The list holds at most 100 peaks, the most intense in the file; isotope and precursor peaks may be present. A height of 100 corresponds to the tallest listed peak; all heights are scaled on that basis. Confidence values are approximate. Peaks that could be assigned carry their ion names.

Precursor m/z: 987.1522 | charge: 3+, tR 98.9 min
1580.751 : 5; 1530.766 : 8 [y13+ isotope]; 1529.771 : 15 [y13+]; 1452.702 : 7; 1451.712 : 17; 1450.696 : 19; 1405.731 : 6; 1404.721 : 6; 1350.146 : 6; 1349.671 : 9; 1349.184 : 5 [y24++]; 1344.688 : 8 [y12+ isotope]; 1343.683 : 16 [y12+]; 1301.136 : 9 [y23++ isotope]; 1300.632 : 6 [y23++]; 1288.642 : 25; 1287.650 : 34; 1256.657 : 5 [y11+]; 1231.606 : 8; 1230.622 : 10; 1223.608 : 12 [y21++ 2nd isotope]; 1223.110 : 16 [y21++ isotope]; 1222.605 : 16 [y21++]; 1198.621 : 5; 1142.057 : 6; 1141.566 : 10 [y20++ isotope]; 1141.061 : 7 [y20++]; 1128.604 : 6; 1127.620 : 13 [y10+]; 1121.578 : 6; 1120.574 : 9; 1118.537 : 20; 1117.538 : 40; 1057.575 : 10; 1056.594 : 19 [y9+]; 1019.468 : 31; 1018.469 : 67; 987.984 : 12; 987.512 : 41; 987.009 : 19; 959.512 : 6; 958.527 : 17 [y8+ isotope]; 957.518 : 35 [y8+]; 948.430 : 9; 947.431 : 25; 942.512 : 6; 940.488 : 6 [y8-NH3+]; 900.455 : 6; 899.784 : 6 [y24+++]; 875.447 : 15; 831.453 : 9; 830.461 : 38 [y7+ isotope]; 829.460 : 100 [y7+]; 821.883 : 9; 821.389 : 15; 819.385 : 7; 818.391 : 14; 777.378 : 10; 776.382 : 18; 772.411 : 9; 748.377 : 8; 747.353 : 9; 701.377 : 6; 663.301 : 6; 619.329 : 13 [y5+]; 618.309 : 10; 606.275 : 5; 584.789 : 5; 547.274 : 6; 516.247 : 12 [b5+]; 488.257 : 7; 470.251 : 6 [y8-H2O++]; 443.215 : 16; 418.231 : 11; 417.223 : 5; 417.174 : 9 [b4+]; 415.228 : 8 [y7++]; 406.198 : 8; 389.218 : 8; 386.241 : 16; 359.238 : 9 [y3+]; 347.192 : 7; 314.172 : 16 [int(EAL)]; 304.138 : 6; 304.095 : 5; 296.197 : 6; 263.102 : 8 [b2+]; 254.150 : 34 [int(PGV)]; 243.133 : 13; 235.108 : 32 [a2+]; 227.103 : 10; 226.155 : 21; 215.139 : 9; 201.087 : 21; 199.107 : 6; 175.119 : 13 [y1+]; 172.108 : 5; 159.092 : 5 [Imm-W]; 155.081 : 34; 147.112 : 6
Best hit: DFPGVYSTINAHQWSEAVQPIMEALR
Confidence in the match: 0.99
Competing matches: none
Modifications: none; Chemical formula: C133H199N35O40S; Theoretical neutral mass: 2958.4334 Da; Mass error: +0.5 ppm; Explained intensity: 38%; Bonds covered: 15 of 25; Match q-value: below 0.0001; Order not fixed by the main ion series: D1-F2, S7-Q13, P20-I21, M22-E23, A24-L25

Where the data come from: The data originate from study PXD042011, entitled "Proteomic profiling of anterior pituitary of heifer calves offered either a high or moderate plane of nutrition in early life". Species: Bos taurus. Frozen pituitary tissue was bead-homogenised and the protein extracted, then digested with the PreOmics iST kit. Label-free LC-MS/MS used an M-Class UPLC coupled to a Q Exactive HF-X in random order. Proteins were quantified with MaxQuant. Sample details: material: anterior pituitary; time: 21 weeks of age. Digestion protease: trypsin. The fragmentation method was HCD.